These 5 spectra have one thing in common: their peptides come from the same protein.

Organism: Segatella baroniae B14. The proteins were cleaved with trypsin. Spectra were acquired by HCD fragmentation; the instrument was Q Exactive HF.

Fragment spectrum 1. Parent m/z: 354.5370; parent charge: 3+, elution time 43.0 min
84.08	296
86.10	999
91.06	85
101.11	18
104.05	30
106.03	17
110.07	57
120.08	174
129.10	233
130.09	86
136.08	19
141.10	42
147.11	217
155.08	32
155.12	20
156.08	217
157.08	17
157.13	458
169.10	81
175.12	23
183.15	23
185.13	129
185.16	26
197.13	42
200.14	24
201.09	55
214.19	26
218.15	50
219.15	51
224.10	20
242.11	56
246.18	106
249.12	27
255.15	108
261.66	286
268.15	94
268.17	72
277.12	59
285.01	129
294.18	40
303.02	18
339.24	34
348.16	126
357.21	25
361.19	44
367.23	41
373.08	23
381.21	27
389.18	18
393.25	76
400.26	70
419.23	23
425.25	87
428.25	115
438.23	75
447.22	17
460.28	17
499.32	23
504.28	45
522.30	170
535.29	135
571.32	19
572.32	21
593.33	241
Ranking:
  KIDAVPGSFK, probability 0.99
Marked peaks: immonium K-NH3 (84.08); immonium L/I (86.10); a1 (101.11); immonium F (120.08); y1-H2O (129.10); y1-NH3 (130.09); y1 (147.11); a2 (214.19); int PGS-H2O (224.10); int PGS (242.11); y5^2+ (268.15); y2 (294.18); b3 (357.21); y3 (381.21); int PGSF (389.18); a4 (400.26); b4 (428.25); y4 (438.23); y5 (535.29)

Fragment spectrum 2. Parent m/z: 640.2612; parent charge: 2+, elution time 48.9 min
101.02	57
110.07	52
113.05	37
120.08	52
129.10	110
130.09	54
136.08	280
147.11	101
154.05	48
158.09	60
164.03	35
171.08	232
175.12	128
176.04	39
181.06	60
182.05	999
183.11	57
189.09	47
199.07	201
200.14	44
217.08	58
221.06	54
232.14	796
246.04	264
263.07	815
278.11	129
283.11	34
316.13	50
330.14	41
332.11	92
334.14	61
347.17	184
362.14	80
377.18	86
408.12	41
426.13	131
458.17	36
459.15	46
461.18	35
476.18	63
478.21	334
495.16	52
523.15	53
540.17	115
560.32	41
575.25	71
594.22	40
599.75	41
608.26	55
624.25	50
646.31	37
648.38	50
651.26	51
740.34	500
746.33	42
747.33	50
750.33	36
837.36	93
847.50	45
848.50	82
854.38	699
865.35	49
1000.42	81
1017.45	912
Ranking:
  DM(+15.99)YNVYMDGR, probability 0.90
Marked peaks: immonium Y (136.08); y1-NH3 (158.09); y1 (175.12); b2-CH4SO (199.07); y2 (232.14); b2 (263.07); int YN (278.11); y3-NH3 (330.14); y3 (347.17); b3-CH4SO (362.14); int YNV (377.18); b3-H2O (408.12); b3 (426.13); y4-NH3 (461.18); b4-CH4SO (476.18); y4 (478.21); b4-NH3 (523.15); b4 (540.17); b5-CH4SO (575.25); parent-CH4SO^2+ (608.26); y5-NH3 (624.25); y6 (740.34); y7-NH3 (837.36); y7 (854.38); y8-NH3 (1000.42); y8 (1017.45)

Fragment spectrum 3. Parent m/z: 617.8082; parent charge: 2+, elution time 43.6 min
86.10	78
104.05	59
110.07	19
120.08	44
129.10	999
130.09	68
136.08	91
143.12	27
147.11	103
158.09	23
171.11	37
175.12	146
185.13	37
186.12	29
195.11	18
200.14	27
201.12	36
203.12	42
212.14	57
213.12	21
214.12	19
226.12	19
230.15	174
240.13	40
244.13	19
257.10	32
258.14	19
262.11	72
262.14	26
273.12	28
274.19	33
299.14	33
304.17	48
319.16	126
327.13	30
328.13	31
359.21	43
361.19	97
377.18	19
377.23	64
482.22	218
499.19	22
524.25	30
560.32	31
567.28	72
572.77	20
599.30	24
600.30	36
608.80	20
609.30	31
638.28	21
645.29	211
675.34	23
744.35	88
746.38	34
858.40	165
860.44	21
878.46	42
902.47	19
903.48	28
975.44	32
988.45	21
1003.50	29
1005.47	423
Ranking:
  TKFNVYYGDK, probability 0.99
Marked peaks: immonium F (120.08); y1-H2O (129.10); y1-NH3 (130.09); immonium Y (136.08); y1 (147.11); int NV-CO (186.12); b2-H2O (212.14); b2-NH3 (213.12); int NV (214.12); b2 (230.15); y2-H2O (244.13); y2 (262.14); int YY-CO (299.14); y3 (319.16); int YY (327.13); b3-H2O (359.21); int FNV (361.19); y4 (482.22); int YYGD (499.19); int FNVY (524.25); y9^2+ (567.28); y5 (645.29); y6 (744.35); y7 (858.40); y8-NH3 (988.45); y8 (1005.47)
Probably co-isolated: QVSETTVMDNADNATVR (3+), giving y1 (175.12); y2 (274.19); y5 (560.32); y6 (675.34); y7 (746.38); y9 (975.44)

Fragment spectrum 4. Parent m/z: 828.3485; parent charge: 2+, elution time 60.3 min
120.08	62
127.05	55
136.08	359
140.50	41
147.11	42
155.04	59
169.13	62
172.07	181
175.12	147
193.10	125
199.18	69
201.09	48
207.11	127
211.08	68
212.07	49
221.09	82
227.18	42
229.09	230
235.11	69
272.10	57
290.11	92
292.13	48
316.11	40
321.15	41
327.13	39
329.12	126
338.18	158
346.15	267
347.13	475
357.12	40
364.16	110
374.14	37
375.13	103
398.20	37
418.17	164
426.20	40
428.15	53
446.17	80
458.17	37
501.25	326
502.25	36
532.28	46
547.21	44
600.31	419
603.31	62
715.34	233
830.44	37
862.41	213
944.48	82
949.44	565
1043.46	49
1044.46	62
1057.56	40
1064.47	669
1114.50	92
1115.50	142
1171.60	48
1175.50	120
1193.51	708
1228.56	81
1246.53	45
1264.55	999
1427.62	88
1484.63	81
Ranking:
  GNGYAEDSFDVYYR, probability 0.99
Marked peaks: immonium F (120.08); immonium Y (136.08); b2-NH3 (155.04); b2 (172.07); y1 (175.12); int GY-CO (193.10); int AE (201.09); int YA-CO (207.11); b3-H2O (211.08); b3-NH3 (212.07); int GY (221.09); b3 (229.09); int YA (235.11); int GYA (292.13); int AED (316.11); y2-NH3 (321.15); y2 (338.18); b4-H2O (374.14); b4-NH3 (375.13); b5-NH3 (446.17); y3 (501.25); y4 (600.31); y5 (715.34); y6 (862.41); y7 (949.44); y8 (1064.47); y9-H2O (1175.50); y9 (1193.51); y10-H2O (1246.53); y10 (1264.55); y11 (1427.62); y12 (1484.63)

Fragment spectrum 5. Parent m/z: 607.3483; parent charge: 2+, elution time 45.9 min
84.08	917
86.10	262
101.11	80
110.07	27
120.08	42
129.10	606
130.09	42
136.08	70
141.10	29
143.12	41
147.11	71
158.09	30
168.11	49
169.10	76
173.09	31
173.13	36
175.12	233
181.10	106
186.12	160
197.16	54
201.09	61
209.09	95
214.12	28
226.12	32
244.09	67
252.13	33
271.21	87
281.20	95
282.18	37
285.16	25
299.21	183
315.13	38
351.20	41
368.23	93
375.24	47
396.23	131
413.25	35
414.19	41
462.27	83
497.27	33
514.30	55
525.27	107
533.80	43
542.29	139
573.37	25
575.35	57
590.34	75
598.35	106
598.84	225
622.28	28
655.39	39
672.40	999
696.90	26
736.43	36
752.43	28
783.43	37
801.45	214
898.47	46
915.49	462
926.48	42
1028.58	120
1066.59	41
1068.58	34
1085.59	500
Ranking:
  KGINEPLSSIR, probability 0.99
Marked peaks: immonium K-NH3 (84.08); immonium L/I (86.10); a1 (101.11); y1-NH3 (158.09); b2-H2O (168.11); b2-NH3 (169.10); y1 (175.12); b2 (186.12); int NE (244.09); a3 (271.21); b3-H2O (281.20); b3-NH3 (282.18); int GIN (285.16); b3 (299.21); y3 (375.24); b4-NH3 (396.23); b4 (413.25); int GINE (414.19); y4 (462.27); a5 (514.30); b5-NH3 (525.27); b5 (542.29); y5 (575.35); parent-H2O^2+ (598.35); parent-NH3^2+ (598.84); y6 (672.40); b7 (752.43); y7-H2O (783.43); y7 (801.45); y8-NH3 (898.47); y8 (915.49); y9 (1028.58); y10-NH3 (1068.58); y10 (1085.59)

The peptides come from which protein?
DKNYY family protein (PBR_1896, D8DUZ0).

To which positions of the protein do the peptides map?
DMYNVYMDGR (48-57), KGINEPLSSIR (79-89), TKFNVYYGDK (94-103), KIDAVPGSFK (104-113), GNGYAEDSFDVYYR (145-158).

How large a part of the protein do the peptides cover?
The peptides cover 55 of the 163 residues, i.e. 34%.